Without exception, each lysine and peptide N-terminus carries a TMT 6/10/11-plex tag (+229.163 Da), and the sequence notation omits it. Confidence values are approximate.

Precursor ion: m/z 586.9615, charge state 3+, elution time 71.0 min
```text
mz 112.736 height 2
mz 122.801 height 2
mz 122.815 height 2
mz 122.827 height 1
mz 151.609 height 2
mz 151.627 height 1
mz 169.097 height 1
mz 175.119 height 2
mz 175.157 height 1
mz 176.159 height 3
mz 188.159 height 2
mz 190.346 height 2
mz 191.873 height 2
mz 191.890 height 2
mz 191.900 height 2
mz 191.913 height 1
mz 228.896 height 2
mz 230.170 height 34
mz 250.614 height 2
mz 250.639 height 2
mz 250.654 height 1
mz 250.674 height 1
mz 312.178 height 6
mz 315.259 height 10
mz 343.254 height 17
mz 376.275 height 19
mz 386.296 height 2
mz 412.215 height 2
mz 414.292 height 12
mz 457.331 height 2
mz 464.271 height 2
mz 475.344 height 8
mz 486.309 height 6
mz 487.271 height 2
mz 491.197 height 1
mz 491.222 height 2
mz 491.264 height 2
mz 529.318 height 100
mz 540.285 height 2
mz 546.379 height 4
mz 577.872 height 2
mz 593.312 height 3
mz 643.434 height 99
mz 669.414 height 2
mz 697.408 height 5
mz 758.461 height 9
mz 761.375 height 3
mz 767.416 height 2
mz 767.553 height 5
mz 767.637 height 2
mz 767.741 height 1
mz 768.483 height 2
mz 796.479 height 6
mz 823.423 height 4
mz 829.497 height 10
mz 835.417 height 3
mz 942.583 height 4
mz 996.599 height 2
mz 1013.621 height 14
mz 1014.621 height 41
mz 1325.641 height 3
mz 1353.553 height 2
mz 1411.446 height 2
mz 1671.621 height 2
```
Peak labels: 175.12 is y(1), 312.18 is y(2), 540.29 is y(4), 823.42 is y(6), 412.22 is y(6)++, 464.27 is b(2), 593.31 is b(3), 835.42 is b(6), 761.38 is b(5)-NH3, 230.17 is intact tag
Best match: AYEQGGTPWLDHR
Reliability: highly likely
Formula: C76[13C]4H116N21[15N]O23
Error: -3.5 ppm
Matched intensity: 12%
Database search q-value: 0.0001
Neutral mass: 1757.863 Da
Order taken from the database: A1-Y2, Q4-G6, P8-W9, L10-D11

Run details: The sample was taken from Lacticaseibacillus rhamnosus. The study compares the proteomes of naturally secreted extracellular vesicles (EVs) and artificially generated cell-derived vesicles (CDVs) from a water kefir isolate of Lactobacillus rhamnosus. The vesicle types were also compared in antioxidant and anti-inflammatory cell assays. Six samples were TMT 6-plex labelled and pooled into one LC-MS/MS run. Conditions of this sample: strain: BS-Pro-8 (KCTC 15876BP); material: bacterial vesicles (extracellular vesicles and cell-derived vesicles, pooled); method: TMT 6-plex, nano-LC C18, Orbitrap Exploris 480; tmt channels: extracellular vesicles and cell-derived vesicles. Cleavage enzyme: trypsin. Fragmentation = HCD.